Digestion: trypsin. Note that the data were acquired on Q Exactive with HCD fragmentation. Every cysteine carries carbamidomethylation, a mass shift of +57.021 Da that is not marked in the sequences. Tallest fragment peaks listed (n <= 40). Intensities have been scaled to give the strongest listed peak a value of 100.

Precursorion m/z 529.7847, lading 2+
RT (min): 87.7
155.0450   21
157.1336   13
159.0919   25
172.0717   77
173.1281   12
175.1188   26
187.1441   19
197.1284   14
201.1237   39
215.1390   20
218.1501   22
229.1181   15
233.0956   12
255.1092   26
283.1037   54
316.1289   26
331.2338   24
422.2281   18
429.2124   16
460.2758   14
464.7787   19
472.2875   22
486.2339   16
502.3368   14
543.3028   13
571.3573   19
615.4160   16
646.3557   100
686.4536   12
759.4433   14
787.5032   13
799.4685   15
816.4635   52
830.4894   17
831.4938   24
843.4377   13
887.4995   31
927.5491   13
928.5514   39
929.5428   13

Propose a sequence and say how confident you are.
  GNAGIWEIAK, probability 99%

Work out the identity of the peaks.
{"y2": 218.1501, "y3": 331.2338, "y4": 460.2758, "y5": 646.3557, "y6": 759.4433, "y7": 816.4635, "y8": 887.4995, "b2": 172.0717, "y2-NH3": 201.1237, "b2-NH3": 155.0450, "b4-NH3": 283.1037, "int WE": 316.1289, "int IWE": 429.2124, "int GIWE": 486.2339, "immonium W": 159.0919}

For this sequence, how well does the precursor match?
m/z (calc) = 529.7851; error = -0.8 ppm.